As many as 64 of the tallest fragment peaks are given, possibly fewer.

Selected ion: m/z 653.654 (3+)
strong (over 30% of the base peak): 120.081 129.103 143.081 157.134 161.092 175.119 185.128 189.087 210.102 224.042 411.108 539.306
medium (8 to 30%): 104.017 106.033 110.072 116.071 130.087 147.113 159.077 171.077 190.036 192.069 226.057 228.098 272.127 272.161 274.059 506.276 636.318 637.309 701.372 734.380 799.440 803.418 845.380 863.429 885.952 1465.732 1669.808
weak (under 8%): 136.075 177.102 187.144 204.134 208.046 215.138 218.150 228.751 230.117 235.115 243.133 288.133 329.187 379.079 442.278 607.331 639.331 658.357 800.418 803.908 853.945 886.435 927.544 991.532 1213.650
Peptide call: TSTGFSTGGATKEDIALM[Oxidation]R
How sure: 0.99
Modifications: oxidation on M18
Intensity explained: 29%
Cleavages seen: 9 of 18
Protein match: Deoxyribose-phosphate aldolase (deoC, P39121)
Order not fixed by the main ion series: T1-S2, G4-F5, S6-T7, G8-T11, D14-I15, A16-M18
Ion assignments: 120.081 [Imm-F], 161.092 [a2], 171.077 [b2-H2O], 175.119 [y1], 189.087 [b2], 272.127 [b3-H2O], 442.278 [y4-CH4SO], 506.276 [y4], 607.331 [y12-CH4SO(2+)], 639.331 [y12(2+)], 734.380 [y6], 863.429 [y7], 991.532 [y8], 1213.650 [y12-CH4SO], 1465.732 [y14], 1669.808 [y16]

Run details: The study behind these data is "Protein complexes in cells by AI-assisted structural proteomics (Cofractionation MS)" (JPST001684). In terms of species, the sample is from Bacillus subtilis subsp. subtilis str. 168. Sample details: strain: 168. Protease: trypsin. Instrument for these spectra: Q Exactive.